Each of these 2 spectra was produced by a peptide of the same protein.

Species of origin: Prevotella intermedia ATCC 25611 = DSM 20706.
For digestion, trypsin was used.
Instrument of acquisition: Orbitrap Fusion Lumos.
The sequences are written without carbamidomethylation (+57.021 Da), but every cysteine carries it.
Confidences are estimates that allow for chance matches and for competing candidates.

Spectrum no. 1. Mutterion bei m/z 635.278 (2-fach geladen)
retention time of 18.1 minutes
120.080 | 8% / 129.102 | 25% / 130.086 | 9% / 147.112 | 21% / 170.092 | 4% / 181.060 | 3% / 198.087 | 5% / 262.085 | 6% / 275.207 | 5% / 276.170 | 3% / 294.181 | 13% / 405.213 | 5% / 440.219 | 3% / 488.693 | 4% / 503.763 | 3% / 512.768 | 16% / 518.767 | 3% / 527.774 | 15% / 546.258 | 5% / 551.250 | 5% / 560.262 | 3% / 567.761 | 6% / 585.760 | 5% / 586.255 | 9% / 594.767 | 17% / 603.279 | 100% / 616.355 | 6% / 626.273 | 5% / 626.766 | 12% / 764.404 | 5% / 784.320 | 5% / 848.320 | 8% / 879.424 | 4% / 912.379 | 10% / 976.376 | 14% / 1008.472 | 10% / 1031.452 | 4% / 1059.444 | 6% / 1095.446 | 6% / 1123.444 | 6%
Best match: NM[Oxidation]EDRGEQFK
Confidence: near certain, 99%
Matched peaks: 120.080 is Imm-F; 129.102 is y1-H2O; 130.086 is y1-NH3; 147.112 is y1; 198.087 is b2-CH4SO; 262.085 is b2; 276.170 is y2-H2O; 294.181 is y2; 405.213 is y3-NH3; 440.219 is y7++; 488.693 is b8++; 603.279 is precursor-CH4SO++; 626.273 is precursor-H2O++; 626.766 is precursor-NH3++; 764.404 is y6; 784.320 is b7-CH4SO; 848.320 is b7; 879.424 is y7; 912.379 is b8-CH4SO; 976.376 is b8; 1008.472 is y8; 1059.444 is b9-CH4SO; 1095.446 is a9; 1123.444 is b9

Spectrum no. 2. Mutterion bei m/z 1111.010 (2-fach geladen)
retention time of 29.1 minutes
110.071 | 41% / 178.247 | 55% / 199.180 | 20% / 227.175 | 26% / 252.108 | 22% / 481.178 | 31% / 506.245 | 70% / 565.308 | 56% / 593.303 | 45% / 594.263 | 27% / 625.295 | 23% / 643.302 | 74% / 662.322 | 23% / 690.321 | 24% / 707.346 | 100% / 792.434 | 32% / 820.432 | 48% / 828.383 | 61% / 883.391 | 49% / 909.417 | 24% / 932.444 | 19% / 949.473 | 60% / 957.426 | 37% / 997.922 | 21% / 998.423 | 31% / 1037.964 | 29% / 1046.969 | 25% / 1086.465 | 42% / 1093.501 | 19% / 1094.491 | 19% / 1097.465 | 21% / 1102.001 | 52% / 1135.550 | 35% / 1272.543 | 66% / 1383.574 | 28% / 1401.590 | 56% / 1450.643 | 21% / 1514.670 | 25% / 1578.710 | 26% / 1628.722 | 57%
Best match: LLNDHNIEWEEGQHTEEK
Confidence: near certain, 99%
Matched peaks: 110.071 is Imm-H; 199.180 is a2; 227.175 is b2; 252.108 is internal HN; 481.178 is internal NDHN; 506.245 is y4; 565.308 is a5; 593.303 is b5; 625.295 is y5-H2O; 643.302 is y5; 690.321 is b6-NH3; 707.346 is b6; 792.434 is a7; 820.432 is b7; 828.383 is y7; 883.391 is y14++; 932.444 is b8-NH3; 949.473 is b8; 957.426 is y8; 997.922 is y16++; 998.423 is y16++ isotope; 1037.964 is b17++; 1086.465 is y9; 1102.001 is precursor-H2O++; 1135.550 is b9; 1272.543 is y10; 1383.574 is y11-H2O; 1401.590 is y11; 1450.643 is b12; 1514.670 is y12; 1578.710 is b13; 1628.722 is y13

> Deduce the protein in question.
UDP-N-acetylmuramoylalanine--D-glutamate ligase (murD, A0A1P8JI15).

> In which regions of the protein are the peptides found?
LLNDHNIEWEEGQHTEEK (42-59), NMEDRGEQFK (428-437).

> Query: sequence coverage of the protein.
28 of 443 residues covered (6%).